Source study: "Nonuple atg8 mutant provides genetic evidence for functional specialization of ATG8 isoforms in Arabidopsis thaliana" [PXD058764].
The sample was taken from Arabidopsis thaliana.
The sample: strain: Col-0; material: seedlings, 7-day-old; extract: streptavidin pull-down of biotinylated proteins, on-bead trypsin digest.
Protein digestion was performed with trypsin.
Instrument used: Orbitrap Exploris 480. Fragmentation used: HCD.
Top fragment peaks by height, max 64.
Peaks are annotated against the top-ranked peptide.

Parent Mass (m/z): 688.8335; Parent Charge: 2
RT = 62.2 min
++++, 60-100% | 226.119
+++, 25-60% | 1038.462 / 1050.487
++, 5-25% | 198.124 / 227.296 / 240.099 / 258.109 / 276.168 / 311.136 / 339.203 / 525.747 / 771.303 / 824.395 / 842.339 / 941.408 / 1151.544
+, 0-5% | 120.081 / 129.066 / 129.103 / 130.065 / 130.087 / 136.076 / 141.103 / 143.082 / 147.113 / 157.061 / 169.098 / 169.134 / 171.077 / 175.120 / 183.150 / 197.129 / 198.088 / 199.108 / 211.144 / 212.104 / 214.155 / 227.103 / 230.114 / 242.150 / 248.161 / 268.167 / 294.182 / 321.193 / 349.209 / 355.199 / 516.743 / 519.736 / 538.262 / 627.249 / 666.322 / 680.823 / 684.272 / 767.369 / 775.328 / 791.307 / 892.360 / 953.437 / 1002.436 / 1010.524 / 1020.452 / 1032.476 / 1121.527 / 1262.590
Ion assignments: {"226.119": "b2", "1038.462": "y10", "339.203": "b3", "1151.544": "y11", "198.124": "a2", "842.339": "y8", "771.303": "y7", "941.408": "y9", "684.272": "y6", "519.736": "y10(2+)", "129.103": "y1-H2O", "169.134": "int. PV-CO", "197.129": "int. PV", "147.113": "y1", "1020.452": "y10-H2O", "627.249": "y5", "211.144": "int. LP", "268.167": "int. PVA", "321.193": "b3-H2O", "130.087": "y1-NH3", "248.161": "y2", "349.209": "y3", "242.150": "int. QL", "214.155": "int. QL-CO", "183.150": "int. LP-CO", "355.199": "int. PVAS"}
Sequence: PQLPVASGC[Methylthio]ETTK (very strong)
Precursor error: +3.5 ppm; Matched intensity: 66%